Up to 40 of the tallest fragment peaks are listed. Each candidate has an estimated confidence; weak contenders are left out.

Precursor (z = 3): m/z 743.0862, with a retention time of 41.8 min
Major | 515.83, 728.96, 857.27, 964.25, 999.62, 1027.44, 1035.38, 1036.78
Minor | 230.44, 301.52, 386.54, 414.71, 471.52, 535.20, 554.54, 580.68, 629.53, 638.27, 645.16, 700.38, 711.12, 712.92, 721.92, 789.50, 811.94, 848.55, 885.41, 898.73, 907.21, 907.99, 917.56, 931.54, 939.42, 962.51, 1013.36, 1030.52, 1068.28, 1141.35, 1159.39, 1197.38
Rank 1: [+229.1629]-AITPQAQEELQK[+229.1629]QER (confidence 0.99)
Share of listed intensity explained: 41%
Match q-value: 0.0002
Protein's organism: Homo sapiens
Residues whose order the peaks leave open: P4-A6, E9-E14
Fragment matches:
301.52,b_1
414.71,b_2
515.83,b_3
535.20,b_8^2
580.68,y_7^2
645.16,y_8^2
711.12,b_11-H2O^2
811.94,b_6
857.27,y_12^2
898.73,b_12^2 or y_13-H2O^2
964.25,y_14^2
1027.44,b_14^2

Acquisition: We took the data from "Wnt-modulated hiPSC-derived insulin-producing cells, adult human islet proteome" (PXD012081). Material from Homo sapiens was analysed. Proteolytic enzyme: trypsin. Spectra were recorded on Orbitrap Fusion using CID fragmentation. Low-resolution MS/MS; allow 0.5 m/z on fragment masses.